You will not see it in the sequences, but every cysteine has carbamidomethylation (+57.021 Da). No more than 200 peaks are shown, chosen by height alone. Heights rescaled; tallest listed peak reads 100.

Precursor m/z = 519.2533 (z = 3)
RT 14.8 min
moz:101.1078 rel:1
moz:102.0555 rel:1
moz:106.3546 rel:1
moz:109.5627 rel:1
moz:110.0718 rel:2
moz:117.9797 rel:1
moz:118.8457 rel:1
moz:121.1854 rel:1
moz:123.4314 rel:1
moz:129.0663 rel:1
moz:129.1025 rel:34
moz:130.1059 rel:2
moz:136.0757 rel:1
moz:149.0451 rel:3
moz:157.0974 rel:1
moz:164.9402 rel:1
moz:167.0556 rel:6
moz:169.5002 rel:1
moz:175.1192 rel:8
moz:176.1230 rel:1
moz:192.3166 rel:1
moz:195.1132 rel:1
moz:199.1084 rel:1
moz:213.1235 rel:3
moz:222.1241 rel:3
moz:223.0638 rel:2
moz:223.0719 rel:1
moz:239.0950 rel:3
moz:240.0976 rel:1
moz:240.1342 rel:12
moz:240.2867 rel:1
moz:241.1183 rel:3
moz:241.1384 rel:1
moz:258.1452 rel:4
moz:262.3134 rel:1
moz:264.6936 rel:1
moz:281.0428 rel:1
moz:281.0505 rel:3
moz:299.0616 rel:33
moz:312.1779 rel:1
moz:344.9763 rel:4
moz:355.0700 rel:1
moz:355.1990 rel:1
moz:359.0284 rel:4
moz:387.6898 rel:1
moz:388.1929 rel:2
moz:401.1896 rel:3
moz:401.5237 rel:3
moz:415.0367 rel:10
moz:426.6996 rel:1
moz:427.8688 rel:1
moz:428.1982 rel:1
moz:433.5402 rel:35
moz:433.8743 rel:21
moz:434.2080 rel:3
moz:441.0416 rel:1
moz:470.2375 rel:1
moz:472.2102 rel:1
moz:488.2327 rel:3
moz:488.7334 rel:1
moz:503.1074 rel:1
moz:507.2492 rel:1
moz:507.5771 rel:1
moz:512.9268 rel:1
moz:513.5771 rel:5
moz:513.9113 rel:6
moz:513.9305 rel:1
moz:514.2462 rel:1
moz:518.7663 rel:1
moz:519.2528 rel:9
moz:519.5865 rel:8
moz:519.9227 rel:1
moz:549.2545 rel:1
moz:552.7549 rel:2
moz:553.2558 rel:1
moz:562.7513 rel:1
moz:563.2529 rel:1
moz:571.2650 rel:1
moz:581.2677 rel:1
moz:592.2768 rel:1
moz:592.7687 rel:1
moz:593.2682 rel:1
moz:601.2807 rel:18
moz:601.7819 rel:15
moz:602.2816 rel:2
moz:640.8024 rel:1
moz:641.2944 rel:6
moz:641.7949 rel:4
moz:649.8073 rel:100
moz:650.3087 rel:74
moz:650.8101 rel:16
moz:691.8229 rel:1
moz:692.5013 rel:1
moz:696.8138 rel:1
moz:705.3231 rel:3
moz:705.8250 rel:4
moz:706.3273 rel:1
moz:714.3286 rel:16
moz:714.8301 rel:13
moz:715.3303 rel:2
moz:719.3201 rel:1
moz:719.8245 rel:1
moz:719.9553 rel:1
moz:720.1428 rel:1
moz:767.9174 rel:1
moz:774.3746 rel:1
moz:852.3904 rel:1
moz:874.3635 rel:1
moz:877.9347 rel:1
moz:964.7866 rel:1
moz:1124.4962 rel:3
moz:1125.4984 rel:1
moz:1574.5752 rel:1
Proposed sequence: KEPPEAERFCHR
Confidence: 99%
Mods: only the fixed ones
Formula: C66H102N22O20S
Cleavages seen: 9 of 11
From protein: Transcription factor MafA (MAFA, Q8NHW3)
Protein positions: 33-44
Ion assignments: {"101.1078": "a(1)", "102.0555": "imm E", "110.0718": "imm H", "175.1192": "y(1)", "176.1230": "y(1) 13C", "195.1132": "internal-PP", "240.1342": "b(2)-H2O", "241.1183": "b(2)-NH3", "241.1384": "b(2)-H2O 13C", "258.1452": "b(2)", "312.1779": "y(2)", "355.1990": "b(3)", "388.1929": "y(5) 2+", "401.1896": "y(9) 3+", "401.5237": "y(9) 3+ 13C", "433.5402": "y(10) 3+", "433.8743": "y(10) 3+ 13C", "434.2080": "y(10) 3+ 13C2", "472.2102": "y(3)", "488.2327": "y(7) 2+", "488.7334": "y(7) 2+ 13C", "513.5771": "precursor-NH3 3+", "513.9113": "precursor-NH3 3+ 13C", "514.2462": "precursor-NH3 3+ 13C2", "519.2528": "precursor 3+", "519.5865": "precursor 3+ 13C", "519.9227": "precursor 3+ 13C2", "552.7549": "y(8) 2+", "553.2558": "y(8) 2+ 13C", "592.2768": "y(9)-H2O 2+", "592.7687": "y(9)-NH3 2+", "593.2682": "y(9)-NH3 2+ 13C", "601.2807": "y(9) 2+", "601.7819": "y(9) 2+ 13C", "602.2816": "y(9) 2+ 13C2", "640.8024": "y(10)-H2O 2+", "641.2944": "y(10)-NH3 2+", "641.7949": "y(10)-NH3 2+ 13C", "649.8073": "y(10) 2+", "650.3087": "y(10) 2+ 13C", "650.8101": "y(10) 2+ 13C2", "705.3231": "y(11)-H2O 2+", "705.8250": "y(11)-H2O 2+ 13C", "706.3273": "y(11)-H2O 2+ 13C2", "714.3286": "y(11) 2+", "714.8301": "y(11) 2+ 13C", "715.3303": "y(11) 2+ 13C2"}

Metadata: The sample analysed here came from Homo sapiens. Conditions of this sample: strain: U2OS; material: cells; method: Q Exactive HF; fraction: F2. The protease used was trypsin. Ions fragmented via HCD.